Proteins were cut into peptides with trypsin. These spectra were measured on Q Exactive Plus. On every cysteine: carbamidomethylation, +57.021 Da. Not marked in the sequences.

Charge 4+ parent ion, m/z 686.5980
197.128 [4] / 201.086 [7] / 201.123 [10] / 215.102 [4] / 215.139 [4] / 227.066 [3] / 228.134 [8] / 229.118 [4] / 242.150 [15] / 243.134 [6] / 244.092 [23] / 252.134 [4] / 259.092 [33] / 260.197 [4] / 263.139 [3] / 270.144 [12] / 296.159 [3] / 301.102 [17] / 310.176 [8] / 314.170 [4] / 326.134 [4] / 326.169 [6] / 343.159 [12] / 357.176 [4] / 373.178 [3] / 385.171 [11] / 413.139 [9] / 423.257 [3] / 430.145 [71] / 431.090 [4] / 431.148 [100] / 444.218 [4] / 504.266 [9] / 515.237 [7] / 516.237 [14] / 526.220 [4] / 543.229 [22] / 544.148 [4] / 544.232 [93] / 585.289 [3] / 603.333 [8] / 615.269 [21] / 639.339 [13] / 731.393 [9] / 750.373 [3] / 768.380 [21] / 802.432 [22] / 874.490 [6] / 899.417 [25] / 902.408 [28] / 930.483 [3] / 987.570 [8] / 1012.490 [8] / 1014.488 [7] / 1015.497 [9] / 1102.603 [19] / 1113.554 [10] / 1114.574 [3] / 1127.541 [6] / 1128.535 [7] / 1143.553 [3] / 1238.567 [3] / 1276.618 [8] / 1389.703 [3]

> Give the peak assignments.
899.417 -> y7; 768.380 -> y6; 242.150 -> a3; 639.339 -> y5; 270.144 -> b3; 1113.554 -> b10; 1015.497 -> b9 iso1; 310.176 -> y2; 1276.618 -> b11; 1012.490 -> y8; 1014.488 -> b9; 1128.535 -> y9 iso1; 1127.541 -> y9; 252.134 -> b3-18; 1389.703 -> b12; 750.373 -> y6-18; 1238.567 -> y10-17; 423.257 -> y3

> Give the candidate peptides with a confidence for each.
  APTIEQMKDVYIVQDLMETDLYK	99%

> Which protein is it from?
Mitogen-activated protein kinase 1 (Mapk1, P63085), residues 90 to 112 (other genes whose proteins hold it: 1).